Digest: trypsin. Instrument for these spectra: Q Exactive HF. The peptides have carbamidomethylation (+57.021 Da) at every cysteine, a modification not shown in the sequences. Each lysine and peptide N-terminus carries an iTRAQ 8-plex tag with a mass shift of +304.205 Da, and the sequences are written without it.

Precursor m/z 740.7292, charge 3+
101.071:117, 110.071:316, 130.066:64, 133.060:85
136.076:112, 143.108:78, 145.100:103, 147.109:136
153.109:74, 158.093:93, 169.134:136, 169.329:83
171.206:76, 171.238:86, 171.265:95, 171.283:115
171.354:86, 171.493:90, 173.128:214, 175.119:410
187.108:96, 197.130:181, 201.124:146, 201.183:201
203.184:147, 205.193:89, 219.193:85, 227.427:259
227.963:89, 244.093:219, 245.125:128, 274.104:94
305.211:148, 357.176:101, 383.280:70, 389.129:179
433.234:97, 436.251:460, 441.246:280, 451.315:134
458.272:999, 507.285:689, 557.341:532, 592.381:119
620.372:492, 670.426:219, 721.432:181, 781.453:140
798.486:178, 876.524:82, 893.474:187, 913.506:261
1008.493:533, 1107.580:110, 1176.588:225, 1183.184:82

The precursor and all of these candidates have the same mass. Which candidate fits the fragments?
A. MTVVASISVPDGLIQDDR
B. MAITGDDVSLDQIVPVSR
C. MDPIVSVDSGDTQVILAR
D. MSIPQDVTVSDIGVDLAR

Option: B; peptide: MAITGDDVSLDQIVPVSR. Matches (b and y ions) = 2 for A, 13 for B, 3 for C and 2 for D.

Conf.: 99%
Marked peaks: 458.272 y4+, 507.285 b2+, 1008.493 b7+, 557.341 y5+, 620.372 b3+, 436.251 b1+, 175.119 y1+, 441.246 y4-NH3+, 913.506 y8+, 1176.588 b9-H2O+, 244.093 int DQ, 670.426 y6+, 173.128 int SL-CO, 893.474 b6+, 721.432 b4+, 197.130 int VP, 389.129 int TGDD, 798.486 y7+, 305.211 intact tag, 201.124 int SL, 781.453 y7-NH3+, 169.134 int VP-CO, 245.125 y2-NH3+, 592.381 a3+, 101.071 immonium Q, 1107.580 b8+, 357.176 int LDQ, 187.108 int VS, 274.104 int TGD, 158.093 y1-NH3+